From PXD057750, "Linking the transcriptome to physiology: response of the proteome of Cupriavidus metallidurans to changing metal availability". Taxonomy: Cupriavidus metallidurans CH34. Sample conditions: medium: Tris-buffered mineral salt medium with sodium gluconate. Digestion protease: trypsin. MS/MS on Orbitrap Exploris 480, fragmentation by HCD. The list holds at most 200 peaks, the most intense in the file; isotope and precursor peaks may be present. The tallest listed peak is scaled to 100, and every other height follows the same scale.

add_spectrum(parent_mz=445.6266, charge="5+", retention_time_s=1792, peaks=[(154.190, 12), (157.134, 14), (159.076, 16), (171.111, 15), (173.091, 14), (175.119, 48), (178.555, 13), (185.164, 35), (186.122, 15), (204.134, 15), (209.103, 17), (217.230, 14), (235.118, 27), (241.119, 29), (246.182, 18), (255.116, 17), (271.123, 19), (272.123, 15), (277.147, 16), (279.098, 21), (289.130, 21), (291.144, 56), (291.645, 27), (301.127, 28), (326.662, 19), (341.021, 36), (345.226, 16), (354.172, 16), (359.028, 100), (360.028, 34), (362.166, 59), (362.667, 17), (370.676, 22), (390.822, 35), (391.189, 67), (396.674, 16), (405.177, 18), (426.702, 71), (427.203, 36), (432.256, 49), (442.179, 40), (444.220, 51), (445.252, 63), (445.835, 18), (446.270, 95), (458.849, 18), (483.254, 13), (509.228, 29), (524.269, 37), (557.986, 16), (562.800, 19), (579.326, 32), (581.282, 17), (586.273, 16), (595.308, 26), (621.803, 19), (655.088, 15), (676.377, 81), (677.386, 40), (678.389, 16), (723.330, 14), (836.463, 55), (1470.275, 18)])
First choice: (cam)-RTEHAEAIHSAC(cam)KPFSAVR (35%) or RTEH(cam)AEAIHSAC(cam)KPFSAVR (30%) or none of these (35%)
Too few site-determining ions to place the modification firmly.
Matched peaks (best match): 175.119 is y1; 272.123 is internal AEA; 291.144 is b4^2; 291.645 is b4^2 isotope; 326.662 is b5^2; 345.226 is y3; 391.189 is b6^2; 426.702 is b7^2; 427.203 is b7^2 isotope; 432.256 is y4; 579.326 is y5; 581.282 is b4; 621.803 is b11-H2O^2; 676.377 is y6; 677.386 is y6 isotope; 678.389 is y6 2nd isotope